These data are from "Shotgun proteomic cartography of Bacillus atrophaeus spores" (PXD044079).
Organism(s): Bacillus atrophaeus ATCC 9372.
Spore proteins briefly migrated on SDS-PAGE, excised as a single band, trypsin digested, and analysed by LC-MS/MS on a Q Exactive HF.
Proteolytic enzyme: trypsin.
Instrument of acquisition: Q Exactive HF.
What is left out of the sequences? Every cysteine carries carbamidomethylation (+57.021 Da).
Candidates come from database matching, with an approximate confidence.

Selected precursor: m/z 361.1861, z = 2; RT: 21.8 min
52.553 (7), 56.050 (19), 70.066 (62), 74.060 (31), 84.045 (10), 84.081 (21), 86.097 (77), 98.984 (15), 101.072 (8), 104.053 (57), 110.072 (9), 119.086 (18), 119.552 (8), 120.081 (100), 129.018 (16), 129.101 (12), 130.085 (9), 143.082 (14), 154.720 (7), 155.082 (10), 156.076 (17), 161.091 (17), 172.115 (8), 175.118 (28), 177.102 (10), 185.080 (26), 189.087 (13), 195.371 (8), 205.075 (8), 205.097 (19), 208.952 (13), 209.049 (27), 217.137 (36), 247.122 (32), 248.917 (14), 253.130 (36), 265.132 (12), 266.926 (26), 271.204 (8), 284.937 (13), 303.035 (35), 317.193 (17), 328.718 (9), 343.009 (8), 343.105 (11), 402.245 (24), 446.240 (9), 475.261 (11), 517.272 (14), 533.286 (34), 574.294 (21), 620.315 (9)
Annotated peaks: 84.045 [imm E-18], 120.081 [imm F], 175.118 [y1], 177.102 [a2], 205.097 [b2], 317.193 [y3], 446.240 [y4], 517.272 [y5], 574.294 [y6]
Possible peptides:
  FGAEAAR, 0.99
Mods: none
Calculated monoisotopic mass: 720.3555 Da
Intensity explained: 21%
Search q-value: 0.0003
Protein: 2,3-dihydroxybenzoate-AMP ligase (BATR1942_13810, A0ABN3ZDB6)
Species: Bacillus atrophaeus
Order not fixed by the main ion series: none